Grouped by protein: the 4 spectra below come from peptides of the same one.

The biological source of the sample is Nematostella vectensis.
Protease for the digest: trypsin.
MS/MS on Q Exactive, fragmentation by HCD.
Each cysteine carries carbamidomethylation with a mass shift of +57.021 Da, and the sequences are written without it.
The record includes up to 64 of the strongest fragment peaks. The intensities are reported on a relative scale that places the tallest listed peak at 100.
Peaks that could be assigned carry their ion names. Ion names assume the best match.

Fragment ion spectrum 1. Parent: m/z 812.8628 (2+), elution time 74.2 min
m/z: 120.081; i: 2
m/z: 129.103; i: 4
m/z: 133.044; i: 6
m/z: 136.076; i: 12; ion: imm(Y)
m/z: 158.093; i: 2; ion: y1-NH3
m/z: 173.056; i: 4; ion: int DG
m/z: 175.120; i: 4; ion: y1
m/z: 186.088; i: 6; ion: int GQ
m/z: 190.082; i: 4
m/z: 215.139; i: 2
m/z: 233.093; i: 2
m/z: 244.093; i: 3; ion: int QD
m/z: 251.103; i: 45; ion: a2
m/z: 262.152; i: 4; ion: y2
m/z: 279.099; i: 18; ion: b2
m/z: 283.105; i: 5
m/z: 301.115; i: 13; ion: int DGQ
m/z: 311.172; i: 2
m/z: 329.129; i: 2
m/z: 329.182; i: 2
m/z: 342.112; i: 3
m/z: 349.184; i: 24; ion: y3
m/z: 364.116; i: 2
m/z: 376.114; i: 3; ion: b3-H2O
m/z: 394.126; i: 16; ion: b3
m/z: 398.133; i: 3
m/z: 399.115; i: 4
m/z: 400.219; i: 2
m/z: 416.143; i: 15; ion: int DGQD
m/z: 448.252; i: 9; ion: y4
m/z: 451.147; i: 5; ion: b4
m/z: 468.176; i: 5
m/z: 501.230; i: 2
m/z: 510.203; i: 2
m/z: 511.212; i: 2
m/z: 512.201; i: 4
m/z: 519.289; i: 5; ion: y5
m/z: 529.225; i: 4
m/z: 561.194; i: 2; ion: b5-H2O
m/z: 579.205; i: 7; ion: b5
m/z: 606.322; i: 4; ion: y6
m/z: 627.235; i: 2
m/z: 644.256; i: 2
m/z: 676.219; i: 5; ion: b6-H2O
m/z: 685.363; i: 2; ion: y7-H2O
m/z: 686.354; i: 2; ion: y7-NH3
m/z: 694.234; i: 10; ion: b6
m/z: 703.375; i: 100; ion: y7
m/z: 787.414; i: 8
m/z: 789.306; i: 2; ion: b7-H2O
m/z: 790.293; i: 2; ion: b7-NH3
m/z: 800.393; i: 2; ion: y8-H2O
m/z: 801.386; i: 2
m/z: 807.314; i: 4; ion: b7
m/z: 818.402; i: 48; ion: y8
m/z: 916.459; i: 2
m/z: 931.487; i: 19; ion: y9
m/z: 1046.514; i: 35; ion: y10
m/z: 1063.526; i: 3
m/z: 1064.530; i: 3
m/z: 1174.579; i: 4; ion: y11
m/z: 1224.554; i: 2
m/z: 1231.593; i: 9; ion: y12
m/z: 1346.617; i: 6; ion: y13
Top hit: DYDGQDIDPSAVSSR - confident, 99%

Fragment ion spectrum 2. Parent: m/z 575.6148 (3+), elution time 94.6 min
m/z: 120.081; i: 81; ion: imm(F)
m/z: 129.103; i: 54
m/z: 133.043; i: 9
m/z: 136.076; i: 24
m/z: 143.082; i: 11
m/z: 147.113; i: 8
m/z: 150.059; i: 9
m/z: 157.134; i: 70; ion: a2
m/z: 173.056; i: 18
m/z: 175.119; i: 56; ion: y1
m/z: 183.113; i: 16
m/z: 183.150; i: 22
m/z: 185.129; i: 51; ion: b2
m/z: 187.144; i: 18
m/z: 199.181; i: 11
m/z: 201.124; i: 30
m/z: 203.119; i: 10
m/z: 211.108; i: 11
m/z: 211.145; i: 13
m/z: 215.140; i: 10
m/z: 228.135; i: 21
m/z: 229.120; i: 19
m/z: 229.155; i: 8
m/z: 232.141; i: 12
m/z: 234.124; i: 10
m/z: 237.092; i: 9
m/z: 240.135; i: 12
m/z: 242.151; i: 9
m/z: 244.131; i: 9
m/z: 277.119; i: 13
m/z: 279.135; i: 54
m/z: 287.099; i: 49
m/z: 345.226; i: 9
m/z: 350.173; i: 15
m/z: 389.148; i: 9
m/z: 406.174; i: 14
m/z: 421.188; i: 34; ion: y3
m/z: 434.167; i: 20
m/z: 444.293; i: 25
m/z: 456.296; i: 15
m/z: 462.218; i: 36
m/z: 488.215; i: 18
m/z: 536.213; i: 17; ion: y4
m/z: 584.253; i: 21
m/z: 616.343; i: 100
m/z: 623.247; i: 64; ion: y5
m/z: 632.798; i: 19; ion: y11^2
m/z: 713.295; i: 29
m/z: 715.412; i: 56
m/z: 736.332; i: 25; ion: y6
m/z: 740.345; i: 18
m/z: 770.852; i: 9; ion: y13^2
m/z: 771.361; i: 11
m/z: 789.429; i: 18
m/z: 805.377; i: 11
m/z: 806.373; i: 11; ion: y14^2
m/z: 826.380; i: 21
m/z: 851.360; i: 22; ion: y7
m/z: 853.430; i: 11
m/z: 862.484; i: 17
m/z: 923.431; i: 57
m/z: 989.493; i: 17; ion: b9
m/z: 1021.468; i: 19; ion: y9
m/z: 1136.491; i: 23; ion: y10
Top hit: LAFEKDGLDISDMDR - confident, 99%
Probable co-eluting peptide: DGNFVGDVIGR, charge 2, m/z 574.79; its peaks: b2 (173.056), y2 (232.141), b3 (287.099), y3 (345.226), b4 (434.167), y4 (444.293), y6 (616.343), y7 (715.412), y8 (862.484)

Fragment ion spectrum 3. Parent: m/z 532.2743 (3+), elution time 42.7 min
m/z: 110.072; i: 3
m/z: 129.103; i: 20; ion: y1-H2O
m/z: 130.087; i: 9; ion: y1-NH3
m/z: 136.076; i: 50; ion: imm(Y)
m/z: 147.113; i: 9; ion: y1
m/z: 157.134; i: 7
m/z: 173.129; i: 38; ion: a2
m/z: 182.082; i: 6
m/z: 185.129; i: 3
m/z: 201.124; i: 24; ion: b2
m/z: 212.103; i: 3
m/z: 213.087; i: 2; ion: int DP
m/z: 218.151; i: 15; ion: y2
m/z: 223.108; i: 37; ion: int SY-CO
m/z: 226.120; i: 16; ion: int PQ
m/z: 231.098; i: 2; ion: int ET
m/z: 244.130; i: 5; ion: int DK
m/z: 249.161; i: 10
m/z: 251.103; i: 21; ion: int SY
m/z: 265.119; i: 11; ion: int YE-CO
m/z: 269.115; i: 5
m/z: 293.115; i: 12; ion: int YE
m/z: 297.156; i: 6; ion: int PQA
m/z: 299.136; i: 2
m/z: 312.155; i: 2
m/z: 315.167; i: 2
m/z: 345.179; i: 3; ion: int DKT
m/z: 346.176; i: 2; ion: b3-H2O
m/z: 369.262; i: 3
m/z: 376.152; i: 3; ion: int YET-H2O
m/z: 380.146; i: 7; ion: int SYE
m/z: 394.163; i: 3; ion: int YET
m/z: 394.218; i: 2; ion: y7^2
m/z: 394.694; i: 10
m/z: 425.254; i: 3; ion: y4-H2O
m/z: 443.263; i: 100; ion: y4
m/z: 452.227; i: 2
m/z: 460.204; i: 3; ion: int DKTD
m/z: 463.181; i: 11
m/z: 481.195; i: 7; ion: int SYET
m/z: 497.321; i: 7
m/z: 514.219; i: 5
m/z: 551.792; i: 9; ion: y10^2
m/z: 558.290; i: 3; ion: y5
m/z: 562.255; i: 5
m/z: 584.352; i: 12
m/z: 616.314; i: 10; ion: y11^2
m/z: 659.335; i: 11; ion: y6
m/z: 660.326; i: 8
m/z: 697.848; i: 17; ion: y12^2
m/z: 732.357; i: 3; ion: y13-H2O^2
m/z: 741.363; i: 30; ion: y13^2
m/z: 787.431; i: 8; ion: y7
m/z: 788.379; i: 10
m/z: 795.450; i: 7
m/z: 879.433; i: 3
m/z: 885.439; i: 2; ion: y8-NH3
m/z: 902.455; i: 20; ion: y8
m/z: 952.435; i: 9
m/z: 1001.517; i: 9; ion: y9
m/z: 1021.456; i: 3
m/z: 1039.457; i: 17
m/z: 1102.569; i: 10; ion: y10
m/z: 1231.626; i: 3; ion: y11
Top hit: ISYETVDKTDPQAK - confident, 99%

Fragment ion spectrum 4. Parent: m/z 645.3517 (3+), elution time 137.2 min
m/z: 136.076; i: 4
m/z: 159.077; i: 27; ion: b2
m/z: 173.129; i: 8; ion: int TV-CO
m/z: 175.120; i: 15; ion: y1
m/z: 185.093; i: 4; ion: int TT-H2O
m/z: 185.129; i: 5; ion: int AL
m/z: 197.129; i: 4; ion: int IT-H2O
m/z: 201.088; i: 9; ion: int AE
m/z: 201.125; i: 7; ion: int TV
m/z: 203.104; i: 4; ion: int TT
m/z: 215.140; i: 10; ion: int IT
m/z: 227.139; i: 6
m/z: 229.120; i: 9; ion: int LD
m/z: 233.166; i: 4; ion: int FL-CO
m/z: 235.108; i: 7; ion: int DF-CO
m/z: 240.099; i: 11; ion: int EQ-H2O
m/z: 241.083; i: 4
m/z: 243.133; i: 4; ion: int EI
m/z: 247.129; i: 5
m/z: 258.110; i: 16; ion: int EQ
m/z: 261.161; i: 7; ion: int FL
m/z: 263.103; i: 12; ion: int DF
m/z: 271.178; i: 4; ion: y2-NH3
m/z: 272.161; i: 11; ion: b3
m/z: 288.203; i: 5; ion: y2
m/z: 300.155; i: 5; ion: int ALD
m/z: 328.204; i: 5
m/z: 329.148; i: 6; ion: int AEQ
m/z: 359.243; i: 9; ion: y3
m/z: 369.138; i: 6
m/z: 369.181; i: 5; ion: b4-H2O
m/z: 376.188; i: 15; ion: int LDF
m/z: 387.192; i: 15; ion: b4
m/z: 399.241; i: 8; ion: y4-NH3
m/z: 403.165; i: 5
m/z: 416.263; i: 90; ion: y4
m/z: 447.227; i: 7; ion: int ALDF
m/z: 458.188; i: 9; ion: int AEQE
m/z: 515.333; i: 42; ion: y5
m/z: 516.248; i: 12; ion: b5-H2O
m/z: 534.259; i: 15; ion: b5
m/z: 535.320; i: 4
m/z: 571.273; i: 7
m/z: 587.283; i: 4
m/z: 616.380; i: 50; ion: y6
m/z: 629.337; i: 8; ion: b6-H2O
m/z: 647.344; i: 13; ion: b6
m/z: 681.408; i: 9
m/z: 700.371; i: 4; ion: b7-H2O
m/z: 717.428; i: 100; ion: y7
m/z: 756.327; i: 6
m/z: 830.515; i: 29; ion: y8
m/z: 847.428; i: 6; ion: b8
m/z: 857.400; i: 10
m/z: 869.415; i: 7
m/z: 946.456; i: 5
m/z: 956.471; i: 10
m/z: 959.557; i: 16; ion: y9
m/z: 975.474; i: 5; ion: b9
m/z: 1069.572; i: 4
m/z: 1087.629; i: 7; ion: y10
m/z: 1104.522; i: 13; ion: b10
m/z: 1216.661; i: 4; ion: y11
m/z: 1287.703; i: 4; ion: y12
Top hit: SALDFLAEQEITTVGALR - confident, 99%

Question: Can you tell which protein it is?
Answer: Septin-type G domain-containing protein (NEMVEDRAFT_v1g240575, A7RTI7).

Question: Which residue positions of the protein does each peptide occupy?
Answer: ISYETVDKTDPQAK (8-21), LAFEKDGLDISDMDR (115-129), DYDGQDIDPSAVSSR (219-233), SALDFLAEQEITTVGALR (394-411).

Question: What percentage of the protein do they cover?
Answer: In residues: 62 of 439, or 14%.